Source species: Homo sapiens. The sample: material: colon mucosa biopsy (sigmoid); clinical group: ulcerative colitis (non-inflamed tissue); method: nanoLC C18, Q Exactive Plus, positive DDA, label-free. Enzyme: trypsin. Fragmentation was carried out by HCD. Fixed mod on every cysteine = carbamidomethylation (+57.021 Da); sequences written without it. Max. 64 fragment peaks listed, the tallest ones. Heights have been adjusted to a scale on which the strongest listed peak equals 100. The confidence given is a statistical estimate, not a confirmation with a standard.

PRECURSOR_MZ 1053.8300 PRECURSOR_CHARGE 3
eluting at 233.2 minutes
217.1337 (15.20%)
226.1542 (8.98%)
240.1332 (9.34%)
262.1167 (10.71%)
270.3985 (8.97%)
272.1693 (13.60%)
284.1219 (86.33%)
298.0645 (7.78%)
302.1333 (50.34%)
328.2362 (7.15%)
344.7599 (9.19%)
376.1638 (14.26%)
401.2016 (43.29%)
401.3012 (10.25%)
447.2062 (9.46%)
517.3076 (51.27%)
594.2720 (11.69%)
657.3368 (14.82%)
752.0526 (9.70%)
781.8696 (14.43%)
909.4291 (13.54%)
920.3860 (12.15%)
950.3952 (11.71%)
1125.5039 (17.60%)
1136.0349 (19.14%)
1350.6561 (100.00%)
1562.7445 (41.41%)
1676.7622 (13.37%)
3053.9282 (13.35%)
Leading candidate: DSVVLNFNPFMAFN(+0.98)PDPKSEYNDQLTR
Chance of being right: 35%
Close rivals: DSVVLNFNPFMAFNPDPKSEYNDQLTR isolated at M+1, probability 30%; DSVVLNFN(+0.98)PFMAFNPDPKSEYNDQLTR, probability 10%; DSVVLN(+0.98)FNPFMAFNPDPKSEYNDQLTR, probability 10%
What each peak is, assuming the first: internal PK = 226.1542, internal NF = 262.1167, b3-H2O = 284.1219, b3 = 302.1333, b4 = 401.2016, internal PFMA = 447.2062, y4 = 517.3076, internal PFMAF = 594.2720, y13(2+) = 781.8696, y7 = 909.4291, y9 = 1125.5039, y19(2+) = 1136.0349, y11 = 1350.6561, y13 = 1562.7445, b15-H2O = 1676.7622